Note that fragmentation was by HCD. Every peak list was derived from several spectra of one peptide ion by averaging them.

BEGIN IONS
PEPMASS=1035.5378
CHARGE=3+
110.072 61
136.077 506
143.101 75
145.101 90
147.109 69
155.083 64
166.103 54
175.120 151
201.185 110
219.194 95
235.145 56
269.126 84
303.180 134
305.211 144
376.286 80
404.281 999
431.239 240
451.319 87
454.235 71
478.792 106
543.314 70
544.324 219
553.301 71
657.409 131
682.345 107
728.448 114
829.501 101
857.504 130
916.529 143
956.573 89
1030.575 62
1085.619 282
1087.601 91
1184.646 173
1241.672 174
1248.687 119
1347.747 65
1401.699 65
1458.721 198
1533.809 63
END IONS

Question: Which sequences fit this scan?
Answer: (itraq8)-VPLENVEYVADLGC(cam)GPGNSTALLQQR, confident

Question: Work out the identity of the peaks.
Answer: 136.077: imm. Y, 155.083: int(GP), 175.120: y1, 269.126: int(PGN), 303.180: y2, 305.211: cleaved tag, 376.286: a1, 404.281: b1, 431.239: y3, 454.235: int(PLEN), 544.324: y4, 553.301: int(PLENV), 657.409: y5, 682.345: int(PLENVE), 728.448: y6, 829.501: y7, 857.504: b5, 916.529: y8, 956.573: b6, 1030.575: y9, 1085.619: b7, 1087.601: y10, 1184.646: y11, 1241.672: y12, 1248.687: b8, 1347.747: b9, 1401.699: y13, 1458.721: y14, 1533.809: b11

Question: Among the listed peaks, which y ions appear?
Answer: y1, y2, y3, y4, y5, y6, y7, y8, y9, y10, y11, y12, y13 and y14.

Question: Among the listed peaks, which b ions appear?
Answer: b1, b5, b6, b7, b8, b9 and b11.